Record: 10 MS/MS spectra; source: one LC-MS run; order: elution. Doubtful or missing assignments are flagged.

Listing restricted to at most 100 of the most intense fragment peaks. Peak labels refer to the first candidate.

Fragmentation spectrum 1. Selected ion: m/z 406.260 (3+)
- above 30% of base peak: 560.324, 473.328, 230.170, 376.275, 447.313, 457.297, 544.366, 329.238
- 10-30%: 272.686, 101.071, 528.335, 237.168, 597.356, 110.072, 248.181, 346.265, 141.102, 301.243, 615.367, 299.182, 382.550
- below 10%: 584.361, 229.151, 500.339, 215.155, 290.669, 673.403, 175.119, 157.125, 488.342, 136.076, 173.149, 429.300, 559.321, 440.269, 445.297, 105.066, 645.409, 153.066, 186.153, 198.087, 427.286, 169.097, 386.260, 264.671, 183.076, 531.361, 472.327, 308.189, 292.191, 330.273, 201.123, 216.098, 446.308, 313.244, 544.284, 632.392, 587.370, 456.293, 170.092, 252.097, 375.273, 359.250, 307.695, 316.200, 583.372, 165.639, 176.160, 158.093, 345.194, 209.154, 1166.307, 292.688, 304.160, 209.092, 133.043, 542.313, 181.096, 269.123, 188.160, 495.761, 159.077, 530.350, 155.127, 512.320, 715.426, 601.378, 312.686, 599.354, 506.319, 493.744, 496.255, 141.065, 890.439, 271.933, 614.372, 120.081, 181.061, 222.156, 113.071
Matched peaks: 376.275 = y1; 447.313 = y2; 544.366 = y3; 272.686 = y3^2+; 445.297 = b2; 560.324 = b3; 673.403 = b4; 359.250 = y1-17; 429.300 = y2-18; 427.286 = b2-18; 542.313 = b3-18; 330.273 = a1; 645.409 = a4; 230.170 = whole tag
Candidate: K(tmt)SDIPAK(tmt) (confidence 0.60)

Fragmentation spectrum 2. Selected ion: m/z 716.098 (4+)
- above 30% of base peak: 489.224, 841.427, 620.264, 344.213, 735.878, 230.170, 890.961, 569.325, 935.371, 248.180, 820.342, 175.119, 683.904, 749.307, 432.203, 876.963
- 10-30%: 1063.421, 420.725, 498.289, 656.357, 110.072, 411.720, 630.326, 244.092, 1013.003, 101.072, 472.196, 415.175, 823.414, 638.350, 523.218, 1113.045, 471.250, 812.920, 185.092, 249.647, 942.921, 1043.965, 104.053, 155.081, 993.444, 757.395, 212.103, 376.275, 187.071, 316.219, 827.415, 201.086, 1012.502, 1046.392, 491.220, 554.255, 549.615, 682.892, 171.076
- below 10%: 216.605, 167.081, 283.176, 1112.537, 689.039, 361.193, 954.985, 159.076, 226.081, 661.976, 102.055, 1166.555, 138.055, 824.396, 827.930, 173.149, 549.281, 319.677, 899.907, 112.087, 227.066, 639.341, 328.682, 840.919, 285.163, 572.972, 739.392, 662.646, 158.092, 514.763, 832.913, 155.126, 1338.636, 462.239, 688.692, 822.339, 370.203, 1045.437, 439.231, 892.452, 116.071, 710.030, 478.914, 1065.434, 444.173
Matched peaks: 175.119 = y1; 432.203 = y3; 216.605 = y3^2+; 489.224 = y4; 620.264 = y5; 749.307 = y6; 820.342 = y7; 935.371 = y8; 1063.421 = y9; 344.213 = b1; 498.289 = b3; 569.325 = b4; 656.357 = b5; 630.326 = b11^2+; 735.878 = b13^2+; 158.092 = y1-17; 415.175 = y3-17; 472.196 = y4-17; 523.218 = y9-18^2+; 638.350 = b5-18; 739.392 = b6-18; 841.427 = b7-17; 840.919 = b16-17^2+; 316.219 = a1; 155.081 = internal PG; 159.076 = internal AS; 171.076 = internal P(ox)G; 187.071 = internal DA; 201.086 = internal AE; 212.103 = internal PN; 244.092 = internal QD; 444.173 = internal QDAE; 101.072 = Imm-Q; 102.055 = Imm-E; 104.053 = Imm-M; 112.087 = Imm-R-17; 230.170 = whole tag
Candidate: (tmt)-NPGASTTTSGRPNP(ox)GGVQDAEMGPC(cam)R via the M+2 peak (confidence 0.90)

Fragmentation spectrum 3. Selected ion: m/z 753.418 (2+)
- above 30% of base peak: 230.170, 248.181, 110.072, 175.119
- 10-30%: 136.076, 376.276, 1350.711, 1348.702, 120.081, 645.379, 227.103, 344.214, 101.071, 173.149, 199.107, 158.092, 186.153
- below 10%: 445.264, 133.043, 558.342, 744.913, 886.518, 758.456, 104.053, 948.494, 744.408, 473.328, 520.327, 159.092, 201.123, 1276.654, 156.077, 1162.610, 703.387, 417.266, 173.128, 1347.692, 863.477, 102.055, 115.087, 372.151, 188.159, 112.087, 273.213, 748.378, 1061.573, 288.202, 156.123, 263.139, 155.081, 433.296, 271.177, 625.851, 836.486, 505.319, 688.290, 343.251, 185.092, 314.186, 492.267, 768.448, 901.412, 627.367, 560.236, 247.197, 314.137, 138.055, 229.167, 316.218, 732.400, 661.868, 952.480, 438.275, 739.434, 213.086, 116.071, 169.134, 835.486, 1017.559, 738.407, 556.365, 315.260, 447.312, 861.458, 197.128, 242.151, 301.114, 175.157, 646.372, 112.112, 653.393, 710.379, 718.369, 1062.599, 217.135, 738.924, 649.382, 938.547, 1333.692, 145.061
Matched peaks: 175.119 = y1; 288.202 = y2; 748.378 = y6; 861.458 = y7; 948.494 = y8; 1061.573 = y9; 1162.610 = y10; 344.214 = b1; 445.264 = b2; 558.342 = b3; 645.379 = b4; 758.456 = b5; 886.518 = b6; 1017.559 = b7; 158.092 = y1-17; 271.177 = y2-17; 627.367 = b4-18; 316.218 = a1; 417.266 = a2; 744.408 = parent-18^2+; 744.913 = parent-17^2+; 101.071 = Imm-Q; 104.053 = Imm-M; 112.087 = Imm-R-17; 230.170 = whole tag
Candidate: (tmt)-NTLSLQMNSLR (confidence 0.75)

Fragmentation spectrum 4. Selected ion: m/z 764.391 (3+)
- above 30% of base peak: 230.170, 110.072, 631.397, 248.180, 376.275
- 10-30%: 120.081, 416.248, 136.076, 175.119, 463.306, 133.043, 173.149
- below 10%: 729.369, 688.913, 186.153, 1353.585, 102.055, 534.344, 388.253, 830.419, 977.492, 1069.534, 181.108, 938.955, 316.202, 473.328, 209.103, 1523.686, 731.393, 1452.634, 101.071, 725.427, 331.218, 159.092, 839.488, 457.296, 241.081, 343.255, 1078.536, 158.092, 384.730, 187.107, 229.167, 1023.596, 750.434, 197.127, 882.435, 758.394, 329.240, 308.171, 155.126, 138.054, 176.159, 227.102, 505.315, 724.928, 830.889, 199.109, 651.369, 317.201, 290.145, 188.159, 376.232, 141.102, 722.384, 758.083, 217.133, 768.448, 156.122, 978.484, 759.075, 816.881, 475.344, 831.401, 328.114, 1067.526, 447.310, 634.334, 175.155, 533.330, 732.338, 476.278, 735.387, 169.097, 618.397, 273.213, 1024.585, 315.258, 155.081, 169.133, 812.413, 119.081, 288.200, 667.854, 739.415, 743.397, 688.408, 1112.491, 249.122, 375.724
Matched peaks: 376.275 = y1; 463.306 = y2; 534.344 = y3; 631.397 = y4; 316.202 = y4^2+; 768.448 = y5; 384.730 = y5^2+; 839.488 = y6; 416.248 = b1; 729.369 = b4; 830.419 = b5; 977.492 = b6; 1078.536 = b7; 1353.585 = b9; 1523.686 = b11; 830.889 = b12^2+; 750.434 = y5-18; 375.724 = y5-18^2+; 812.413 = b5-18; 388.253 = a1; 758.394 = parent-18^3+; 141.102 = internal PA-28; 169.097 = internal PA; 181.108 = internal AH-28; 209.103 = internal AH; 249.122 = internal TF; 308.171 = internal VAH; 102.055 = Imm-E; 110.072 = Imm-H; 120.081 = Imm-F; 133.043 = Imm-C(cam); 159.092 = Imm-W; 230.170 = whole tag
Candidate: (tmt)-WPSETFTC(cam)N(deam)VAHPASK(tmt) (confidence 0.95)

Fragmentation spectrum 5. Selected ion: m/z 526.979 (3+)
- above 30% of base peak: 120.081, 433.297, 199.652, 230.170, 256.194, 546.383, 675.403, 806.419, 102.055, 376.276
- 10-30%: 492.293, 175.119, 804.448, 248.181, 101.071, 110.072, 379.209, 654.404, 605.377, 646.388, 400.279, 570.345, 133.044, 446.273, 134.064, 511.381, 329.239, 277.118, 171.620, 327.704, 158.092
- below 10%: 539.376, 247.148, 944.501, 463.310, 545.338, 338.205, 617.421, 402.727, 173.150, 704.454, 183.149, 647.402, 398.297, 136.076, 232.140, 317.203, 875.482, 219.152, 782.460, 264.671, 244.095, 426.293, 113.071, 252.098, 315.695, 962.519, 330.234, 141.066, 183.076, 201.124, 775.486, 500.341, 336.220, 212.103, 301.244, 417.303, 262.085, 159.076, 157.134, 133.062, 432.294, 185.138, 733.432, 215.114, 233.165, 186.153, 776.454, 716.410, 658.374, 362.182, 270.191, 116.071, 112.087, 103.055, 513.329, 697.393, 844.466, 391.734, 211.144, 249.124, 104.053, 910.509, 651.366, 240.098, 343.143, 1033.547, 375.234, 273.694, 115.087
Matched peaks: 376.276 = y1; 433.297 = y2; 546.383 = y3; 273.694 = y3^2+; 617.421 = y4; 704.454 = y5; 775.486 = y6; 329.239 = b1; 400.279 = b2; 675.403 = b4; 804.448 = b5; 875.482 = b6; 962.519 = b7; 1033.547 = b8; 658.374 = b4-17; 944.501 = b7-18; 301.244 = a1; 500.341 = a3; 776.454 = a5; 101.071 = Imm-Q; 102.055 = Imm-E; 120.081 = Imm-F; 230.170 = whole tag
Candidate: (tmt)-VAQFEASALGK(tmt) (confidence 0.99)

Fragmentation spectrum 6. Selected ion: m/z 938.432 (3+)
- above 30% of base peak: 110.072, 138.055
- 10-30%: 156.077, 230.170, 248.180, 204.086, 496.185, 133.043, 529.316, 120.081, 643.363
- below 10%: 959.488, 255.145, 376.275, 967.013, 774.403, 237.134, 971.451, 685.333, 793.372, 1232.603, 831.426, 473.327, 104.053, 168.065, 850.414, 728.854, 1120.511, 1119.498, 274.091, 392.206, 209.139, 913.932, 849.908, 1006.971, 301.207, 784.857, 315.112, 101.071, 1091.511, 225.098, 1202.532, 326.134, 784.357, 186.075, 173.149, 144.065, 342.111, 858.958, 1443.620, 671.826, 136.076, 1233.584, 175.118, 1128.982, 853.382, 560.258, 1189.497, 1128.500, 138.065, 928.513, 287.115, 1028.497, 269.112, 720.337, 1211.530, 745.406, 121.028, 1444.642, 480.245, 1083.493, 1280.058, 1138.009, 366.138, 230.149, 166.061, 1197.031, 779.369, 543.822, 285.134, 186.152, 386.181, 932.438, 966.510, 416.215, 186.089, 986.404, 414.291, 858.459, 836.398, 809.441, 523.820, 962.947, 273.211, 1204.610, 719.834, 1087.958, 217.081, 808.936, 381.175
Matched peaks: 156.077 = y1; 255.145 = y2; 392.206 = y3; 986.404 = y8; 1443.620 = y12; 301.207 = b1; 414.291 = b2; 529.316 = b3; 643.363 = b4; 774.403 = b5; 831.426 = b6; 959.488 = b7; 1119.498 = b8; 1232.603 = b9; 685.333 = b10^2+; 728.854 = b11^2+; 793.372 = b12^2+; 849.908 = b13^2+; 913.932 = b14^2+; 971.451 = b15^2+; 1006.971 = b16^2+; 138.065 = y1-18; 237.134 = y2-18; 853.382 = y7-18; 719.834 = b11-18^2+; 720.337 = b11-17^2+; 784.357 = b12-18^2+; 784.857 = b12-17^2+; 962.947 = b15-17^2+; 1128.500 = b18-18^2+; 1128.982 = b18-17^2+; 1202.532 = b19-17^2+; 273.211 = a1; 1091.511 = a8; 932.438 = parent-17^3+; 186.089 = internal GQ; 217.081 = internal SE; 225.098 = internal HS; 285.134 = internal FH; 386.181 = internal TFH; 101.071 = Imm-Q; 104.053 = Imm-M; 110.072 = Imm-H; 120.081 = Imm-F; 133.043 = Imm-C(cam); 230.170 = whole tag; 850.414 = b13^2+ isotope; 1120.511 = b8 isotope
Candidate: (tmt)-ALDNMGQC(cam)LHSELQDAC(cam)TFHVH via the M+1 peak (confidence 0.99)

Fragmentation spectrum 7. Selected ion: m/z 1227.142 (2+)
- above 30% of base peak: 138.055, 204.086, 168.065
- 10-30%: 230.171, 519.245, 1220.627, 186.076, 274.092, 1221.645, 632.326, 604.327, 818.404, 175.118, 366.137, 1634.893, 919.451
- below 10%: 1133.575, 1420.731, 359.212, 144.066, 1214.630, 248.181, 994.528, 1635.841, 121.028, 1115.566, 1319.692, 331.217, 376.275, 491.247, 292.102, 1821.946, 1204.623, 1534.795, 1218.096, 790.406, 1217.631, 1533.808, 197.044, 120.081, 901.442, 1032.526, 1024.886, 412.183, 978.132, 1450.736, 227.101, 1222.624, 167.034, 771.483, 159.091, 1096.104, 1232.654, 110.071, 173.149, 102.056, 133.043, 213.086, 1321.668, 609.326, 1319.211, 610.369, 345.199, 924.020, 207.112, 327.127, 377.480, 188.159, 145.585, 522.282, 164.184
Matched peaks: 175.118 = y1; 609.326 = y5; 994.528 = y9; 1220.627 = y11; 1319.692 = y12; 1420.731 = y13; 1533.808 = y14; 1634.893 = y15; 359.212 = b1; 519.245 = b2; 632.326 = b3; 818.404 = b4; 919.451 = b5; 1032.526 = b6; 1133.575 = b7; 1232.654 = b8; 901.442 = b5-18; 1115.566 = b7-18; 1214.630 = b8-18; 331.217 = a1; 491.247 = a2; 604.327 = a3; 790.406 = a4; 1217.631 = parent-18^2+; 412.183 = internal PEGQ; 102.056 = Imm-E; 120.081 = Imm-F; 133.043 = Imm-C(cam); 159.091 = Imm-W; 230.171 = whole tag
Candidate: (tmt)-EC(cam)IWTITVPEGQTVSLSFR via the M+1 peak (confidence 0.99)

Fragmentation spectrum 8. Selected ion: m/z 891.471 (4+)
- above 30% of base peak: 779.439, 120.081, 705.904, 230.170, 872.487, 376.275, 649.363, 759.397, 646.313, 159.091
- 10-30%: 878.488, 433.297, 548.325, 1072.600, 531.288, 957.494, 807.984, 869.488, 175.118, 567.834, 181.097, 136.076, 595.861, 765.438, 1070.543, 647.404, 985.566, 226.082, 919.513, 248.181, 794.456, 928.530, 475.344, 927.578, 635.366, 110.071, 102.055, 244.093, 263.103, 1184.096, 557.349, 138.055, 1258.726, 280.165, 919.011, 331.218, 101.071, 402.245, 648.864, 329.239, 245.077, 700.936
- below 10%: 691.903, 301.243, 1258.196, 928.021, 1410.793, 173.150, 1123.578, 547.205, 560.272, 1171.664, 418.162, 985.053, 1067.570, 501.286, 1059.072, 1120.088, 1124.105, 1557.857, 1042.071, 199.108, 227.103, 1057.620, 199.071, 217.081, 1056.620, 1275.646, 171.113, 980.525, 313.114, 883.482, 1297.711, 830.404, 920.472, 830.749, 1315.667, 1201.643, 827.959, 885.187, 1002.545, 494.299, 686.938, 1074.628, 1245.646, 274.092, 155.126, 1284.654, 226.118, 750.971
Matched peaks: 175.118 = y1; 402.245 = y3; 531.288 = y4; 646.313 = y5; 759.397 = y6; 872.487 = y7; 985.566 = y8; 1072.600 = y9; 1201.643 = y10; 1315.667 = y11; 501.286 = b3; 494.299 = b5^2+; 567.834 = b6^2+; 1297.711 = b7; 649.363 = b7^2+; 1410.793 = b8; 705.904 = b8^2+; 1557.857 = b9; 779.439 = b9^2+; 827.959 = b10^2+; 878.488 = b11^2+; 928.021 = b12^2+; 1059.072 = b14^2+; 1123.578 = b15^2+; 869.488 = b11-18^2+; 919.011 = b12-18^2+; 919.513 = b12-17^2+; 171.113 = internal PT-28; 181.097 = internal PT-18; 199.071 = internal ES-18; 199.108 = internal PT; 217.081 = internal ES; 226.082 = internal EN-18; 244.093 = internal EN; 245.077 = internal DE; 263.103 = internal FD; 560.272 = internal PTVFD; 102.055 = Imm-E; 120.081 = Imm-F; 136.076 = Imm-Y; 230.170 = whole tag; 928.530 = b12^2+ isotope
Candidate: (tmt)-GVDK(tmt)EFYLFPTVFDENESLLLDENIR via the M+2 peak (confidence 0.98)

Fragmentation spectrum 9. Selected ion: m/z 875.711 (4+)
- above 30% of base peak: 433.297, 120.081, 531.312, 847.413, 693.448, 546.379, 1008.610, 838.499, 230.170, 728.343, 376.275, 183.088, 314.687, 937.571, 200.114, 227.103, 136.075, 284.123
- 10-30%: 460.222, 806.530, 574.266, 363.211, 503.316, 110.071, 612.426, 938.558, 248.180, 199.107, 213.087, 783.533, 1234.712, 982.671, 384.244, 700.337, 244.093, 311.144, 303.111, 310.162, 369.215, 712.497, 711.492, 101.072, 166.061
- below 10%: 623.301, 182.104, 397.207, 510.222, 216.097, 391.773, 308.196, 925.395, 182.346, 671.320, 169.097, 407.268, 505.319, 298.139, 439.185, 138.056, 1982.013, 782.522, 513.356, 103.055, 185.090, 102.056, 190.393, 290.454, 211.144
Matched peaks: 376.275 = y1; 433.297 = y2; 546.379 = y3; 693.448 = y4; 806.530 = y5; 384.244 = b2; 531.312 = b3; 838.499 = b6; 937.571 = b7; 1008.610 = b8; 1234.712 = b10; 503.316 = a3; 169.097 = internal AP; 185.090 = internal PD-28; 199.107 = internal PE-28; 211.144 = internal PL; 213.087 = internal PD; 216.097 = internal QD-28; 227.103 = internal PE; 244.093 = internal QD; 284.123 = internal PDA; 298.139 = internal APE; 303.111 = internal C(cam)AA; 308.196 = internal PPL; 397.207 = internal VAPE; 407.268 = internal PPLV; 439.185 = internal PEPD; 510.222 = internal PEPDA; 623.301 = internal PEPDAL; 101.072 = Imm-Q; 102.056 = Imm-E; 120.081 = Imm-F; 230.170 = whole tag
Candidate: (tmt)-PGFPPLVAPEPDALC(cam)AAFQDNEQLFLGK(tmt) (confidence 0.90)

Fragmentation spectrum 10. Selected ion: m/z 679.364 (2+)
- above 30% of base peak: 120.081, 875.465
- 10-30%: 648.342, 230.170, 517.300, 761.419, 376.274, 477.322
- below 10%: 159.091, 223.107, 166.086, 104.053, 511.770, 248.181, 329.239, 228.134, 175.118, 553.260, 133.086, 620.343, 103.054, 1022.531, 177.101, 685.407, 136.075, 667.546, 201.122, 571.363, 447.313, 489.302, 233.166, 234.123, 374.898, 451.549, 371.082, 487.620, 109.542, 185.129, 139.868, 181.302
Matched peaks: 166.086 = y1; 223.107 = y2; 329.239 = b1; 517.300 = b3; 648.342 = b4; 761.419 = b5; 875.465 = b6; 1022.531 = b7; 489.302 = a3; 620.343 = a4; 228.134 = internal LN; 104.053 = Imm-M; 120.081 = Imm-F; 230.170 = whole tag
Candidate: (tmt)-VGMMLNFLGF (confidence 0.99)

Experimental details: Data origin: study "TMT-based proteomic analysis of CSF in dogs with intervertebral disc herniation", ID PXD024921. Taxonomy: Canis lupus familiaris. Experimental condition: material: cerebrospinal fluid; multiplexed groups: intervertebral disc herniation and healthy control, with pooled internal standard. The protease used was trypsin. Acquisition instrument: Q Exactive Plus.